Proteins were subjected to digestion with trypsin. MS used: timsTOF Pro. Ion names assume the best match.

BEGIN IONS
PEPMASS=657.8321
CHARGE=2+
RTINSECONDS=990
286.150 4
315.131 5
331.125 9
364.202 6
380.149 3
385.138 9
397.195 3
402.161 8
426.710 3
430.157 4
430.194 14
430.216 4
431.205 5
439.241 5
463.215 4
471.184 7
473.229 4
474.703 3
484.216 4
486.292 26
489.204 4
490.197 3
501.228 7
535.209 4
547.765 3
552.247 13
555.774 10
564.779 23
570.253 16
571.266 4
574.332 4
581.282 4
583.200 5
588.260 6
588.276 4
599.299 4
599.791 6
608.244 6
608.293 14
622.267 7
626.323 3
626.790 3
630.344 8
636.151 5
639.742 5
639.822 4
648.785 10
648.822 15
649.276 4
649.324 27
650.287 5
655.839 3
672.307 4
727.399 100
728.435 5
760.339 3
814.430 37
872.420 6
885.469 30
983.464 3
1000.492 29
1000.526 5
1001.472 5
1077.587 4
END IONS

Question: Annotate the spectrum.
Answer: 486.292 y4, 630.344 y6 +GS, 727.399 y7 +P, 364.202 y7(2+), 814.430 y8 +S, 885.469 y9 +A, 1000.492 y10 +D, 564.779 y11(2+) +Q, 608.293 y12(2+) +S, 430.194 b4, 501.228 b5 +A, 588.260 b6 +S, 983.464 y10-NH3, 555.774 y11-H2O(2+), 570.253 b6-H2O, 648.822 p-H2O(2+), 649.324 p-NH3(2+), 315.131 QDA internal, 331.125 SQD internal, 402.161 SQDA internal

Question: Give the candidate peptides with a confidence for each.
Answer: VSQDASPGSPLEK
Conf.: firm